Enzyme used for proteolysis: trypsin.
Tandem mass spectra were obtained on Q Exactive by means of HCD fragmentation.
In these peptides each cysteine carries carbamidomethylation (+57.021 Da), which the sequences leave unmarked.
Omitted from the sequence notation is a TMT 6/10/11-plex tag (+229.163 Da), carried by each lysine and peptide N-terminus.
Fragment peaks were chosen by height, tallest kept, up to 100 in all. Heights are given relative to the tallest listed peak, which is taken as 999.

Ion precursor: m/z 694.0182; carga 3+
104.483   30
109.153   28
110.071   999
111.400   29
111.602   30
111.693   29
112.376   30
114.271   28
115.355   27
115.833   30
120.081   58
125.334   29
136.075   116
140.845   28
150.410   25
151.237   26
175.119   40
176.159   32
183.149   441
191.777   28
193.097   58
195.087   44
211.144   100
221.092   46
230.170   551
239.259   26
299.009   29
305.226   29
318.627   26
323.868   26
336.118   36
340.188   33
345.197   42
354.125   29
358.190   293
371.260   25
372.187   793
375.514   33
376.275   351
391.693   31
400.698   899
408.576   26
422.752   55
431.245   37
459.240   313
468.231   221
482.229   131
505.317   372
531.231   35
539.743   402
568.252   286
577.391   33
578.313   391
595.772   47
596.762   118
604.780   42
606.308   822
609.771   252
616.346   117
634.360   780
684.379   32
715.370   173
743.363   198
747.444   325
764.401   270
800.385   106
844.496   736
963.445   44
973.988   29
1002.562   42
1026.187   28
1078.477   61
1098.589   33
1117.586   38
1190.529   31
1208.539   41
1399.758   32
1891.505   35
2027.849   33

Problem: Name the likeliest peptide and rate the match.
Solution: DNFHGYDGTPIEEK (very strong, 99%)

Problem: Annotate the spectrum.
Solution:
- 110.071: imm(H)
- 400.698: b5++
- 606.308: b3
- 372.187: b4++
- 634.360: y3
- 844.496: y5
- 230.170: whole tag
- 183.149: int(PI-CO)
- 539.743: b7++
- 578.313: a3
- 505.317: y2
- 376.275: y1
- 747.444: y4
- 459.240: b2
- 568.252: b8++
- 609.771: b9-H2O++
- 743.363: b4
- 715.370: a4
- 482.229: b6++
- 616.346: y3-H2O
- 136.075: imm(Y)
- 800.385: b5
- 211.144: int(PI)
- 1078.477: b7
- 193.097: int(GY-CO)
- 120.081: imm(F)
- 422.752: y5++
- 221.092: int(GY)
- 963.445: b6
- 195.087: int(HG)
- 345.197: b1
- 1002.562: y7
- 1117.586: y8
- 431.245: a2
- 336.118: int(GYD)
- 531.231: b7-NH3++
- 340.188: int(PIE)
- 391.693: b5-H2O++

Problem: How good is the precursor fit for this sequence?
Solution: The error is +0.6 ppm, given a calculated m/z of 694.0178.

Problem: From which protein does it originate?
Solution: Protein SPT2 homolog (Spty2d1, A0A8I6AF29), residues 91 to 104.

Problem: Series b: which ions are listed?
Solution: b1, b2, b3, b4, b5, b6, b7 and b8.

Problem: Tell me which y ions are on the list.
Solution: y1, y2, y3, y4, y5, y7 and y8.